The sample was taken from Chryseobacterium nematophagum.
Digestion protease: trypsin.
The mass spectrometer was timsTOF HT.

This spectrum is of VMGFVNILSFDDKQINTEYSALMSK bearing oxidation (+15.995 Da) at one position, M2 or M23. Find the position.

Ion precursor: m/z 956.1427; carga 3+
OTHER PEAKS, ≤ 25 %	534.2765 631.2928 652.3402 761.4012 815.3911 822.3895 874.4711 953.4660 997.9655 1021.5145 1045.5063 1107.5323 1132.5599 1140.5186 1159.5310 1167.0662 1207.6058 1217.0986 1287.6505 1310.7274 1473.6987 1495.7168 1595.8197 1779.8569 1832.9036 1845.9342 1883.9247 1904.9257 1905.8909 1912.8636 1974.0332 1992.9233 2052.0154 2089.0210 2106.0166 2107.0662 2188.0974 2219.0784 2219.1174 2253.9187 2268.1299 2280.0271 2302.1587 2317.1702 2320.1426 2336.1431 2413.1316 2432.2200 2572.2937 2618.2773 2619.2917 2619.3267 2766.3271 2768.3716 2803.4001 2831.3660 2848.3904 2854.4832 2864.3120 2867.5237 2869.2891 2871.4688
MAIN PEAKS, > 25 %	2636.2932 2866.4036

The modification resides on M23; written in full, VMGFVNILSFDDKQINTEYSALM[Oxidation]SK. It is M23, and not M2, that fits y18 at 2106.0166, y21 at 2432.2200 and y23 at 2636.2932.

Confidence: confident
Identified fragments: parent at 2866.40; y23 at 2636.29; y18 at 2106.02; y21 at 2432.22; y23-17 at 2619.29; b7 at 761.40; y20^2+ at 1167.07; y17 at 1992.92; y9 at 1045.51; b17-18 at 1904.93; y10 at 1159.53; y6 at 652.34; y7 at 815.39; b5 at 534.28; y21-18^2+ at 1207.61; b18 at 2052.02; b6-17 at 631.29; y16 at 1905.89; y19 at 2219.08; y18-17 at 2089.02; b8 at 874.47; y16^2+ at 953.47; y23-18 at 2618.28; y14^2+ at 822.39; y23-64 at 2572.29